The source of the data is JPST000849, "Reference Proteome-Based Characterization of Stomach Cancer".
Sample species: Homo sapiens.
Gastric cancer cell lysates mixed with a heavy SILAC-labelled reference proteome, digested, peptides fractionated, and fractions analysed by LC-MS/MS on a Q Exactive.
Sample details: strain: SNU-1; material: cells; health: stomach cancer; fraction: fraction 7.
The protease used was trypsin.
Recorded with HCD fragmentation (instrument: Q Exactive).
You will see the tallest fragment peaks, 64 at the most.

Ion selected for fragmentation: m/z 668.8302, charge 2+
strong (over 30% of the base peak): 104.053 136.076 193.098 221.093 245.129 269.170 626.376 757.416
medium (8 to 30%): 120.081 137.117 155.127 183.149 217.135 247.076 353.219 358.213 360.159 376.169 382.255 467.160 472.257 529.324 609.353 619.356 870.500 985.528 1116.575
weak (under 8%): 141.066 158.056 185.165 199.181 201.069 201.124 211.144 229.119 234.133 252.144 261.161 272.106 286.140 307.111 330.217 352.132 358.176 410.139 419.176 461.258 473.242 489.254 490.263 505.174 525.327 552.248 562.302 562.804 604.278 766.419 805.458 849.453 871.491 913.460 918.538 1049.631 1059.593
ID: GYMDLMPFINK[Label:13C(6)15N(2)] (almost certain)
Calculated monoisotopic mass: 1335.6447 Da | Precursor mass error: +0.9 ppm | Explained intensity: 79% | Protein: Thioredoxin-like protein 1 (TXNL1, O43396) | Protein positions: 122-132 | Organism: Homo sapiens | Stretches of unproven order: G1-Y2
Matched peaks: Imm-M (104.05), Imm-F (120.08), Imm-Y (136.08), y1-H2O (137.12), y1 (155.13), a2 (193.10), int DL-CO (201.12), int PF-CO (217.14), b2 (221.09), int DL (229.12), int PF (245.13), int MD (247.08), y2-NH3 (252.14), int FI (261.16), y2 (269.17), b3 (352.13), int PFI (358.21), int MDL (360.16), int MPF (376.17), y3 (382.26), int YMD (410.14), b4 (467.16), int PFIN (472.26), int LMPF (489.25), y4 (529.32), y5-NH3 (609.35), y5 (626.38), y6 (757.42), y7 (870.50), y8 (985.53), y9 (1116.58)